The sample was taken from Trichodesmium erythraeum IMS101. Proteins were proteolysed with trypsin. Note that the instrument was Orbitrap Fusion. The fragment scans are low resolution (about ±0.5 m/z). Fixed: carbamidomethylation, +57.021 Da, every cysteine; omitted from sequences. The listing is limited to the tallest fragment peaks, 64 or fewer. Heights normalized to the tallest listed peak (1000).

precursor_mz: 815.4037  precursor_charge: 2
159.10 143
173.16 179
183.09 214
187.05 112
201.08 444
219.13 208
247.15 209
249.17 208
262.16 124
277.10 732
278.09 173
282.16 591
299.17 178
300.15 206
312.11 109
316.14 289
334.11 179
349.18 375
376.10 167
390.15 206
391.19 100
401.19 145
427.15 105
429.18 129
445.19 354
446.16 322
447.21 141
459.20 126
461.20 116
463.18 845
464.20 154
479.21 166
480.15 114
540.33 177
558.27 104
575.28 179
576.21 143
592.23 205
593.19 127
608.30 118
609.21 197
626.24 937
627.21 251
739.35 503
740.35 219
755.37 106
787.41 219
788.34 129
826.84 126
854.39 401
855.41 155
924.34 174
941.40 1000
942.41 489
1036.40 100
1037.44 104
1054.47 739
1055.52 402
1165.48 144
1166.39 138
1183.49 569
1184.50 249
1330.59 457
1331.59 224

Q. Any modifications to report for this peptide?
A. No reportable modification.

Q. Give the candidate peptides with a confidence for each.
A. ISVFEISDIYNSDK
Estimated confidence: near certain, 99%
Close rivals: none

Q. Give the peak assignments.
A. 941.40 [y8]; 626.24 [y5]; 463.18 [y4]; 1054.47 [y9]; 282.16 [b3-H2O]; 1183.49 [y10]; 739.35 [y6]; 942.41 [y8 isotope]; 1330.59 [y11]; 201.08 [b2]; 1055.52 [y9 isotope]; 854.39 [y7]; 349.18 [y3]; 445.19 [y4-H2O]; 627.21 [y5 isotope]; 1184.50 [y10 isotope]; 1331.59 [y11 isotope]; 740.35 [y6 isotope]; 183.09 [b2-H2O]; 300.15 [b3]; 592.23 [y10^2+]; 609.21 [y5-NH3]; 173.16 [a2]; 924.34 [y8-NH3]; 855.41 [y7 isotope]; 464.20 [y4 isotope]; 1165.48 [y10-H2O]; 447.21 [b4]; 429.18 [b4-H2O]; 262.16 [y2]; 608.30 [y5-H2O]; 1037.44 [y9-NH3]; 558.27 [b5-H2O]